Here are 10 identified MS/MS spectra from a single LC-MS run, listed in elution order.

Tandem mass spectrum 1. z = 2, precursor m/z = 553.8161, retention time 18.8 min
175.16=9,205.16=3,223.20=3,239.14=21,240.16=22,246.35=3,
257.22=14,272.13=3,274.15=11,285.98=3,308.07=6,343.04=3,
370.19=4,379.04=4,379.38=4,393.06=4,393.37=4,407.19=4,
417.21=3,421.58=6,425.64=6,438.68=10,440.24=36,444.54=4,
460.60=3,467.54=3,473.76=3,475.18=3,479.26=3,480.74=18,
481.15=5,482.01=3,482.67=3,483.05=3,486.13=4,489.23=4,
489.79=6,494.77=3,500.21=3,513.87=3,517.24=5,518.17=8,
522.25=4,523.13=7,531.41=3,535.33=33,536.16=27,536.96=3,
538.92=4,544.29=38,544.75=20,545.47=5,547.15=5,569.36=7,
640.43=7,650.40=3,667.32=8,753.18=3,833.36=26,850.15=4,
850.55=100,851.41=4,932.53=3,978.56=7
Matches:
#1 KQPLAEPAPR: 99%
Bond coverage: 7 of 9
Fragment assignments: y1+ (175.16), b2-H2O+ (239.14), b2-NH3+ (240.16), b2+ (257.22), y2+ (272.13), y4+ (440.24), y9-H2O++ (480.74), y9++ (489.79), prec-H2O++ (544.75), y5+ (569.36), y6+ (640.43), b6-NH3+ (650.40), b6+ (667.32), y8+ (850.55), y8+ M+1 (851.41), b9+ (932.53), y9+ (978.56)

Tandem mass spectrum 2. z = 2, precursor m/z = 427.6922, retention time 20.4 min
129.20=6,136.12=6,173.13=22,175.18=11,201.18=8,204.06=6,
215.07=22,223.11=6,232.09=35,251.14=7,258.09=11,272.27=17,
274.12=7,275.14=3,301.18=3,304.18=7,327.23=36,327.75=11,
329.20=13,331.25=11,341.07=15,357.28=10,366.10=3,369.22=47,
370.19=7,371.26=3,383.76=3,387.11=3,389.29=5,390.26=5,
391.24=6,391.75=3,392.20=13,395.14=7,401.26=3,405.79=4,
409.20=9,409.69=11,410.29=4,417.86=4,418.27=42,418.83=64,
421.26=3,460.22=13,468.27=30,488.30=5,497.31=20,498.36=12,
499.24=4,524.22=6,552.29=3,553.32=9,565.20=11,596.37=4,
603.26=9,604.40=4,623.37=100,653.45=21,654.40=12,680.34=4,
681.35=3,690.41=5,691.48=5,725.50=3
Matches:
#1 AC[+57.0215]YEGVR: 99%
Bond coverage: 6 of 6
Fragment assignments: immonium Y (136.12), y1+ (175.18), a2+ (204.06), b2+ (232.09), y2+ (274.12), y3+ (331.25), y6++ (392.20), b3+ (395.14), prec-H2O++ (418.83), y4+ (460.22), b4+ (524.22), y5+ (623.37), b6+ (680.34)

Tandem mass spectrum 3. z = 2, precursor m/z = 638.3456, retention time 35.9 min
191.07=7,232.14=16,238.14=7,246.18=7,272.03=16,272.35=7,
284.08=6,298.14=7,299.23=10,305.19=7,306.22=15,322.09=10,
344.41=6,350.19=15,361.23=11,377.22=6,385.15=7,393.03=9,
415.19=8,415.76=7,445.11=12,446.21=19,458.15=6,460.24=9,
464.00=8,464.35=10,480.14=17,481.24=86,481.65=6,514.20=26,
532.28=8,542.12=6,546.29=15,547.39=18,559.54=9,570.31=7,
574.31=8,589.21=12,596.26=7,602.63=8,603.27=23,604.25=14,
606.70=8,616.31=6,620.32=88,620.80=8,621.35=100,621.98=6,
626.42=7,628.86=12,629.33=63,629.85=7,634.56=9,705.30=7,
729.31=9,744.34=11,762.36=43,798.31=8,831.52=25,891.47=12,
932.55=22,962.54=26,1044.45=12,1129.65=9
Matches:
#1 GSAQTSGQLTVVK: 99%
Bond coverage: 8 of 12
Fragment assignments: y2+ (246.18), b5+ (445.11), y4+ (446.21), b6-H2O+ (514.20), b6+ (532.28), y5+ (559.54), b7+ (589.21), prec-H2O++ (629.33), y7+ (744.34), y8+ (831.52), y9+ (932.55), b12+ (1129.65)

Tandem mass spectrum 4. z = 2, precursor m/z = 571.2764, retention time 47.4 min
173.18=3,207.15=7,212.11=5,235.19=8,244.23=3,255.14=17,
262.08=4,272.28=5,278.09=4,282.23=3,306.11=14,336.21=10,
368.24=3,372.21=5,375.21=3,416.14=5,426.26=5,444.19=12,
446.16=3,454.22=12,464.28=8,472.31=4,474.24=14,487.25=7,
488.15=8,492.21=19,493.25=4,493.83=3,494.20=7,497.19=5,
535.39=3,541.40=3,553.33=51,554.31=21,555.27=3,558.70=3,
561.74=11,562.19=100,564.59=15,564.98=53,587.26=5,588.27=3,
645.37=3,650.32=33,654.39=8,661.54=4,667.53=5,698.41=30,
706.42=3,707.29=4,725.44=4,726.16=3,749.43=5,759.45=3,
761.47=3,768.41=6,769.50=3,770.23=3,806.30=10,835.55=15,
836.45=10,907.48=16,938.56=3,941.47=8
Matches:
#1 AYTGVYDPAGK: 99%
Bond coverage: 7 of 10
Fragment assignments: a2+ (207.15), b2+ (235.19), b3+ (336.21), y4+ (372.21), y9++ (454.22), a5+ (464.28), b5-H2O+ (474.24), y5+ (487.25), b5+ (492.21), b5+ M+1 (493.25), prec-H2O++ (562.19), y6+ (650.32), y7+ (749.43), y8+ (806.30), y9+ (907.48), b9+ (938.56)

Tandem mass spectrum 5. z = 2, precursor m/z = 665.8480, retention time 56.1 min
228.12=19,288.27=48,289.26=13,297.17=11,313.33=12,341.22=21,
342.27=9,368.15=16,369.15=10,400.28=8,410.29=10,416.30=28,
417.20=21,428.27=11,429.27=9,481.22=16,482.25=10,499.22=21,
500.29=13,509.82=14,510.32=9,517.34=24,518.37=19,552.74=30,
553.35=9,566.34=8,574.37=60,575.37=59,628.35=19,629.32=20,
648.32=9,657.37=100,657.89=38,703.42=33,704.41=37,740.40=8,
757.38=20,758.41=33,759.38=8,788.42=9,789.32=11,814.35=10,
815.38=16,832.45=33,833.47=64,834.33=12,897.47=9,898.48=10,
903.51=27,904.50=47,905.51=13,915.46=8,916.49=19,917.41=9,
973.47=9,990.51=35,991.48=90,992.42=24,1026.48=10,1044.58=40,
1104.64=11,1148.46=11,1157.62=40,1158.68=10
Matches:
#1 AGVLSAEEGTQIR: 99%
Bond coverage: 9 of 12
Fragment assignments: b3+ (228.12), y2+ (288.27), a4+ (313.33), b4+ (341.22), a5+ (400.28), b5-H2O+ (410.29), y3+ (416.30), b5+ (428.27), b6-H2O+ (481.22), b6+ (499.22), y4+ (517.34), y10++ (552.74), y5+ (574.37), b7+ (628.35), y6+ (703.42), b8+ (757.38), b9+ (814.35), y7-NH3+ (815.38), y7+ (832.45), b10-H2O+ (897.47), y8+ (903.51), b10+ (915.46), y9-NH3+ (973.47), y9+ (990.51), b11-NH3+ (1026.48)

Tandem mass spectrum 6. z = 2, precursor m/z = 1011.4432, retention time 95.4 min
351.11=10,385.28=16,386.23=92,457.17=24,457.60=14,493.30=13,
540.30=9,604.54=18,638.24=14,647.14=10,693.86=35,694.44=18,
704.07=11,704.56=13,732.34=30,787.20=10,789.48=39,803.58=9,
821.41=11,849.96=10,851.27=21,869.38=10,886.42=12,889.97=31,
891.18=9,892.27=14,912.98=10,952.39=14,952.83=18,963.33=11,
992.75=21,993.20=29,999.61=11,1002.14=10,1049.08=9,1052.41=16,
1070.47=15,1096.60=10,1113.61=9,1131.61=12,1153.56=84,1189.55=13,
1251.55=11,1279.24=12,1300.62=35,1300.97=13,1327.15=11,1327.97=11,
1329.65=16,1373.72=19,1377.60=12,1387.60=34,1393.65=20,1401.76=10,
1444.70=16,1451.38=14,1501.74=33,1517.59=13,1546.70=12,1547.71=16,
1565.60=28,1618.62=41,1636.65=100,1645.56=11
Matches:
#1 GWGGYGGSFGGSYGGAFAPGGR: 99%
Bond coverage: 13 of 21
Fragment assignments: y4+ (386.23), y5+ (457.17), a5+ (493.30), y6+ (604.54), y15++ or a8+ (694.44), y8+ (732.34), y9+ (789.48), b9-H2O+ (851.27), b9+ (869.38), y20++ (889.97), y10+ (952.39), b12-H2O+ (1052.41), b12+ (1070.47), y12+ (1096.60), y13+ (1153.56), y14+ (1300.62), b15-H2O+ (1329.65), y15+ (1387.60), y16+ (1444.70), y17+ (1501.74), b17-H2O+ (1547.71), b17+ (1565.60), b18-H2O+ (1618.62), b18+ (1636.65)

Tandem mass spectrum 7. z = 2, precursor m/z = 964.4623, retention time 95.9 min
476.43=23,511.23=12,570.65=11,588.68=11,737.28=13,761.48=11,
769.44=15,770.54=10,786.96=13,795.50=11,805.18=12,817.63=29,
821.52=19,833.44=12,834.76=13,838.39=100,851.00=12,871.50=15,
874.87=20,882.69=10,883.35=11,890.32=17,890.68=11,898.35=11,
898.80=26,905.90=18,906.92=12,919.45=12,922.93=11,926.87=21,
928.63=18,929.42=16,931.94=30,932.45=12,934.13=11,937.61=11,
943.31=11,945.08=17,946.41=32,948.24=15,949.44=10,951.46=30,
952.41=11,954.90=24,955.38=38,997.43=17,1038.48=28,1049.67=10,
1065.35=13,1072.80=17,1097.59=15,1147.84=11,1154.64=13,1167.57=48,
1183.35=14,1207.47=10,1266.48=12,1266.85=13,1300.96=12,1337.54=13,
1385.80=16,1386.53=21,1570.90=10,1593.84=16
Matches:
#1 DIYQAAVESLPNEYSTK: 99%
Bond coverage: 7 of 16
Fragment assignments: y8++ (476.43), b7+ (761.48), y7+ (838.39), b8+ (890.32), y8+ (951.46), y8+ M+1 (952.41), prec-H2O++ (955.38), y9+ (1038.48), y10+ (1167.57), y11+ (1266.48), y12+ (1337.54), b14+ (1593.84)

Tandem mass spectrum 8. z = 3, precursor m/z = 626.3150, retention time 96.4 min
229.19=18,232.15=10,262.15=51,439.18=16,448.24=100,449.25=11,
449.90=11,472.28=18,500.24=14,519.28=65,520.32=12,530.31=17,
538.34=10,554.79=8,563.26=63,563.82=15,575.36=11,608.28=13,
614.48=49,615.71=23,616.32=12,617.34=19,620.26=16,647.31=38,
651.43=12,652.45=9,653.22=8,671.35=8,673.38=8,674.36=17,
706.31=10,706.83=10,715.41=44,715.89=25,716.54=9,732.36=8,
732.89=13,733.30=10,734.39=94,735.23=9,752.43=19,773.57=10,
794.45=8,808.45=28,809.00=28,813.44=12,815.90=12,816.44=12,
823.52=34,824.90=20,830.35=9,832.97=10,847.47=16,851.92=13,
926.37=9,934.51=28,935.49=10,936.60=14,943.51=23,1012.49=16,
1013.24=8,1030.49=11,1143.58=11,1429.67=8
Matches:
#1 VETSLNEGLSLSQAWSR: 99%
Bond coverage: 12 of 16
Fragment assignments: b2+ (229.19), y2+ (262.15), y3+ (448.24), y3+ M+1 (449.25), b9++ (472.28), y4+ (519.28), y4+ M+1 (520.32), b5+ (530.31), b11-H2O++ (563.26), y11++ (617.34), y5+ (647.31), y12++ (674.36), b14++ (715.41), y6+ (734.39), y6+ M+1 (735.23), b15++ (808.45), y15-H2O++ (815.90), y15++ (824.90), b8+ (830.35), y7+ (847.47), b16++ (851.92), y8+ (934.51), y8+ M+1 (935.49), b9+ (943.51), b10-H2O+ (1012.49), b10+ (1030.49), b11+ (1143.58), b14+ (1429.67)

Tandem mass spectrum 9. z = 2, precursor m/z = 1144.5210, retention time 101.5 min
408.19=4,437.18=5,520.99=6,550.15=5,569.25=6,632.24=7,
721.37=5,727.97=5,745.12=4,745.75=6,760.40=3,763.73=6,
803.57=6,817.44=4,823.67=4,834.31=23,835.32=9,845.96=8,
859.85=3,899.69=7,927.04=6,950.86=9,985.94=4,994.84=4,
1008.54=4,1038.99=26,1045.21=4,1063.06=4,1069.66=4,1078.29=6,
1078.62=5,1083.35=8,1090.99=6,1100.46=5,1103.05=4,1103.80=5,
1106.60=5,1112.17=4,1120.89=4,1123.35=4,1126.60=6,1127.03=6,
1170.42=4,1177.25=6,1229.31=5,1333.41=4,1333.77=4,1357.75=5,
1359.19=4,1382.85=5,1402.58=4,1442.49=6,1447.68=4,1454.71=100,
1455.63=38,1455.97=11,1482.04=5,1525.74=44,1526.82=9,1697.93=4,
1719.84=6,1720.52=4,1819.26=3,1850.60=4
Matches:
#1 ELEYDLAPGAEEAM[+15.9949]LAYMQK: 90%
Bond coverage: 5 of 19
Fragment assignments: y4+ (569.25), b5-H2O+ (632.24), y13++ (727.97), b7-NH3+ (817.44), b7+ (834.31), b7+ M+1 (835.32), y9+ (1100.46), y12+ (1357.75), y13+ (1454.71), y13+ M+1 (1455.63), y14+ (1525.74), y14+ M+1 (1526.82), b16+ (1719.84)

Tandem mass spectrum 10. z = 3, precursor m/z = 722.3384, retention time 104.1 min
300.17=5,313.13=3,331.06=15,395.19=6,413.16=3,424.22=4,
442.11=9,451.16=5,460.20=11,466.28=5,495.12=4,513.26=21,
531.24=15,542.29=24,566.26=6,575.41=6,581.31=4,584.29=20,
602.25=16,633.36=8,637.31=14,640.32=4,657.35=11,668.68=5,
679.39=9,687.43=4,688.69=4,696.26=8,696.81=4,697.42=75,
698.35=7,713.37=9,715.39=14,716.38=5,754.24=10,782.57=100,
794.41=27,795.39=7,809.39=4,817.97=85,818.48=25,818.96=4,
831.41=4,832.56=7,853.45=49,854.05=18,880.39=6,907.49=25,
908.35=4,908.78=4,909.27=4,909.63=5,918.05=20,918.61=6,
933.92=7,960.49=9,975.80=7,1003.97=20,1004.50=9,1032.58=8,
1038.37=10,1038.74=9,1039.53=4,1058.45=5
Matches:
#1 TGGDEAALGGANLMLHDFGYR: 99%
Bond coverage: 14 of 20
Fragment assignments: b4-H2O+ (313.13), b4+ (331.06), y3+ (395.19), b5+ (460.20), b6-H2O+ (513.26), b6+ (531.24), y4+ (542.29), b7-H2O+ (584.29), b7+ (602.25), y10++ (633.36), y5-NH3+ (640.32), y5+ (657.35), y12++ (697.42), b8+ (715.39), b8+ M+1 (716.38), y14++ (782.57), y6+ (794.41), y6+ M+1 (795.39), y15++ (817.97), y16++ (853.45), y7+ (907.49), y7+ M+1 (908.35), y17++ (918.05), y19++ (1003.97), y20++ (1032.58)

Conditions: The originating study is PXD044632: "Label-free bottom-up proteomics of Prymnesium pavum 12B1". The biological material was derived from Prymnesium parvum. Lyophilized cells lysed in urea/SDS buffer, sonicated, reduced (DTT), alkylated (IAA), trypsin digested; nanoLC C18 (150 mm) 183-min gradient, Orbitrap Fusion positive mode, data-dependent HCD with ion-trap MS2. Conditions of this sample: strain: 12B1; material: lyophilized cell pellet; extract: tryptic peptides (urea/SDS lysate). Protease: trypsin. Run on Orbitrap Fusion, fragmented with CID. The fragment scans are low resolution (about ±0.5 m/z).